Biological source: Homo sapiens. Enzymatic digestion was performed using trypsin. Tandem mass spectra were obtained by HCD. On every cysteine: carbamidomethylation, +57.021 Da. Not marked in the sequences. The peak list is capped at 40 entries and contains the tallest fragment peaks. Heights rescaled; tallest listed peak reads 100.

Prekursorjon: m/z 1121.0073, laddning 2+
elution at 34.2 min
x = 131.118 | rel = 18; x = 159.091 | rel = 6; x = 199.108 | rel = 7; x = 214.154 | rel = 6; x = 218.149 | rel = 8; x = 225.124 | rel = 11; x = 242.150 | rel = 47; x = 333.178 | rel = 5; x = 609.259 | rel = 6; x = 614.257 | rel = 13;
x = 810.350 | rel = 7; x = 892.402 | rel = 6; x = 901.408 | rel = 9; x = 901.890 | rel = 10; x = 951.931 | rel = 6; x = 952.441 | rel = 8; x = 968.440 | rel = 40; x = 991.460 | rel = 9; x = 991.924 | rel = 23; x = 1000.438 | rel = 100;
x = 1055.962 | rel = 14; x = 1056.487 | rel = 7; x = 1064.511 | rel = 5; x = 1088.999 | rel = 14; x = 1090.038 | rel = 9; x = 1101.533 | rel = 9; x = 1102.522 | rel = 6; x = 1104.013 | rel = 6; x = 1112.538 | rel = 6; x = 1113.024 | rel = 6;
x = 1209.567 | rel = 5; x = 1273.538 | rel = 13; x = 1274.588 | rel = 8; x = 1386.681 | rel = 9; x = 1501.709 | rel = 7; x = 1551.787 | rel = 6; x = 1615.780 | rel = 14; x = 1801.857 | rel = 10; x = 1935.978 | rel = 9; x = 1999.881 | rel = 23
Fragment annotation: y17++ at 1000.438, b2 at 242.150, y17-CH4SO++ at 968.440, y17-NH3++ at 991.924, y17 at 1999.881, y18-NH3++ at 1055.962, y11 at 1273.538, internal-PTWND at 614.257, b2-NH3 at 225.124, y2 at 218.149, y16++ isotope at 952.441, internal-PT at 199.108, y5 at 609.259, a2 at 214.154, y16++ at 951.931, immonium W at 159.091, y3 at 333.178
Sequences that fit: {"LQPTWNDLGDKYNSM[Oxidation]EDAK": "probable, 90%"}
Mods: oxidation on M15
Molecular formula: C96H145N25O35S
Calculated mass: 2240.0056 Da
Precursor mass error: -2.5 ppm
Intensity explained: 63%
Cleavages seen: 6 of 18
Protein: Thioredoxin domain-containing protein 5 (TXNDC5, Q8NBS9)
Organism: Homo sapiens
Residues whose order the peaks leave open: L1-Q2, T4-L8, G9-S14, M15-E16, A18-K19